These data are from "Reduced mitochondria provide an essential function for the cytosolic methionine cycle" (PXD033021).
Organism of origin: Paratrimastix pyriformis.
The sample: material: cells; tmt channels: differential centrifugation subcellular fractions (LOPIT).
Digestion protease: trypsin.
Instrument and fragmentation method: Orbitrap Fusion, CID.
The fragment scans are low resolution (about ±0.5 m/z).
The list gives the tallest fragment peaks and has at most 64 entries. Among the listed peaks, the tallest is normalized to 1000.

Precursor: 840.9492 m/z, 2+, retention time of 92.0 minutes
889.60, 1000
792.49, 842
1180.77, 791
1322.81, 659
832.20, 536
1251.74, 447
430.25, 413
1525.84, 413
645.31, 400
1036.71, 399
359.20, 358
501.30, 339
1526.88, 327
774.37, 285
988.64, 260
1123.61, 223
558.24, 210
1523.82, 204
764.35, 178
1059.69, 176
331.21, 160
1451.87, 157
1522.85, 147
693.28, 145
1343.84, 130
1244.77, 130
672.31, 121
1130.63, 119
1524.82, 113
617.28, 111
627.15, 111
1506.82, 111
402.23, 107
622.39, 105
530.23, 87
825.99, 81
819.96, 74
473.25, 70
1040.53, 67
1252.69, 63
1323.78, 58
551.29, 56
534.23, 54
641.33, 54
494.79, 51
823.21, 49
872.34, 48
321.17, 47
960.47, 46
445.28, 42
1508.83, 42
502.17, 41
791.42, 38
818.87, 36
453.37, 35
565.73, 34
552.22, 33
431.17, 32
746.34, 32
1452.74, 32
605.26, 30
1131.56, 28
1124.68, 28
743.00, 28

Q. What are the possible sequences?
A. [TMT6plex]-EAAGSFPVAANVYR (very high, 99%)

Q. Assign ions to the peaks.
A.
* 321.17 = y2-NH3
* 331.21 = a1
* 359.20 = b1
* 402.23 = a2
* 430.25 = b2
* 431.17 = b2 M+1
* 473.25 = a3
* 501.30 = b3
* 502.17 = b3 M+1
* 530.23 = a4
* 534.23 = y4-NH3
* 551.29 = y4
* 558.24 = b4
* 605.26 = y5-NH3
* 617.28 = a5 or y12-H2O++
* 622.39 = y5
* 645.31 = b5
* 693.28 = y6
* 764.35 = a6
* 774.37 = b6-H2O
* 792.49 = y7 or b6
* 832.20 = precursor-H2O++
* 889.60 = y8
* 988.64 = b8
* 1036.71 = y9
* 1059.69 = b9
* 1123.61 = y10
* 1124.68 = y10 M+1
* 1130.63 = b10
* 1131.56 = b10 M+1
* 1180.77 = y11
* 1244.77 = b11
* 1251.74 = y12
* 1252.69 = y12 M+1
* 1322.81 = y13
* 1323.78 = y13 M+1
* 1343.84 = b12
* 1506.82 = b13